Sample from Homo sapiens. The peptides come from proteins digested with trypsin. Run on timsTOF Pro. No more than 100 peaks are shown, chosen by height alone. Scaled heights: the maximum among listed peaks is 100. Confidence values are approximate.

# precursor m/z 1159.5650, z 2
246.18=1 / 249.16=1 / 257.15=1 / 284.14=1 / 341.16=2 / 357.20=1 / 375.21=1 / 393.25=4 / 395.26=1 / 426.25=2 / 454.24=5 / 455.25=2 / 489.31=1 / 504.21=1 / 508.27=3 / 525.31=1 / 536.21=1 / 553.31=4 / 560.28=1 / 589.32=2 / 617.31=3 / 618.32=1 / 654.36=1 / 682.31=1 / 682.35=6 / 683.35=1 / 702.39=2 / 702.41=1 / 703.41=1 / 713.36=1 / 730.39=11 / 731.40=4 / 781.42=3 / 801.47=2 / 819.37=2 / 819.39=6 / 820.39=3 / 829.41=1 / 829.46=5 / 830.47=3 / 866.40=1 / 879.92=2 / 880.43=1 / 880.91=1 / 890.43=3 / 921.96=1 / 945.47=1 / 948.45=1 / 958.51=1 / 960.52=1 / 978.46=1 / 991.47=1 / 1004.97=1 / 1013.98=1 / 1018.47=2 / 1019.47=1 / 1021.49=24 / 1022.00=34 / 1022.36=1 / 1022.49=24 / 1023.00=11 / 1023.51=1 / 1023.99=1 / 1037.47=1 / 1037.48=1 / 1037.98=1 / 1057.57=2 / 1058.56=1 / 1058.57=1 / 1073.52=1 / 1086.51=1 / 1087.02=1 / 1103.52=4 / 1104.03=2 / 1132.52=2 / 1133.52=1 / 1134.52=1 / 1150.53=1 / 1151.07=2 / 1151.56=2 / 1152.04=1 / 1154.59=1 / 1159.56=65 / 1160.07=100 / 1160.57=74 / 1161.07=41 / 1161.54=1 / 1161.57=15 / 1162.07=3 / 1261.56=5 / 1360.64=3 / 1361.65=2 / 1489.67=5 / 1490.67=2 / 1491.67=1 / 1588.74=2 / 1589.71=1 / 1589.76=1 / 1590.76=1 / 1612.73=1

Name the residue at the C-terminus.
Lysine (K)

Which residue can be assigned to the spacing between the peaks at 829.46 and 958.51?
The difference is 129.05, which corresponds to glutamate (E), residue mass 129.04.

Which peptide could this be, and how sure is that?
- LYPWGIVEVENQAHC(pam)DFVK (confidence 99%)

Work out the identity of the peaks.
[(246.18, "y2 +VK"), (393.25, "y3 +F"), (508.27, "y4 +D"), (682.31, "y5 +C(pam)"), (819.39, "y6 +H"), (890.43, "y7 +A"), (1018.47, "y8 +Q"), (1132.52, "y9 +N"), (1261.56, "y10 +E"), (1360.64, "y11 +V"), (1489.67, "y12 +E"), (1588.74, "y13 +V"), (879.92, "y15 2+ +GI"), (1021.49, "y17 2+ +PW"), (560.28, "b4"), (617.31, "b5 +G"), (730.39, "b6 +I"), (829.46, "b7 +V"), (958.51, "b8 +E"), (1057.57, "b9 +V"), (1086.51, "b18 2+"), (249.16, "a2"), (702.39, "a6"), (801.47, "a7"), (1151.07, "parent-NH3 2+"), (1159.56, "parent 2+"), (454.24, "int(PWGI)"), (536.21, "int(C(pam)DFV)"), (553.31, "int(PWGIV)"), (455.25, "int(PWGI) isotope"), (618.32, "b5 isotope"), (731.40, "b6 isotope"), (830.47, "b7 isotope"), (880.43, "y15 2+ isotope"), (1019.47, "y8 isotope"), (1022.00, "y17 2+ isotope"), (1022.49, "y17 2+ 2nd isotope"), (1023.00, "y17 2+ 3rd isotope"), (1058.57, "b9 isotope"), (1151.56, "parent-NH3 2+ isotope"), (1160.07, "parent 2+ isotope"), (1160.57, "parent 2+ 2nd isotope"), (1161.07, "parent 2+ 3rd isotope"), (1361.65, "y11 isotope"), (1490.67, "y12 isotope"), (1491.67, "y12 2nd isotope")]

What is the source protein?
Septin-5 (SEPTIN5, Q99719), residues 264 to 282.